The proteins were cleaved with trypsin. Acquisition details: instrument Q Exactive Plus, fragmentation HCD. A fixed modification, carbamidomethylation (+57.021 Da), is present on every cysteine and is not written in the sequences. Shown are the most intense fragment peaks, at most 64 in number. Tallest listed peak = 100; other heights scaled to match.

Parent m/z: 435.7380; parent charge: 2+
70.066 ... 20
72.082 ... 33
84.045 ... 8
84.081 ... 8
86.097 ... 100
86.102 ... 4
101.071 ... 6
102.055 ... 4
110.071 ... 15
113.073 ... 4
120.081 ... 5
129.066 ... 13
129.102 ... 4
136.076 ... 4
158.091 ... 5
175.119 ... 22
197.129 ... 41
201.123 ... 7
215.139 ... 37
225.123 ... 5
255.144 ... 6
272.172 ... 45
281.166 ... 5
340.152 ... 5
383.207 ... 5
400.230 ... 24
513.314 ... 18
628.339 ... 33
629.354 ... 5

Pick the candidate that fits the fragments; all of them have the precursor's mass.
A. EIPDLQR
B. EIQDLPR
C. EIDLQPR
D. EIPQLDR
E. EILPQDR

Choice C, EIDLQPR. Matched b and y ions: 2 for A, 3 for B, 5 for C, 2 for D and 2 for E.

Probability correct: 99%
Peak identities:
immonium L/I 86.097
y2 272.172
a2 215.139
y5 628.339
y3 400.230
y1 175.119
immonium P 70.066
y4 513.314
immonium E-H2O 84.045
immonium Q 101.071
y2-NH3 255.144
b2-H2O 225.123
b3-H2O 340.152
y3-NH3 383.207
y1-NH3 158.091
a1 102.055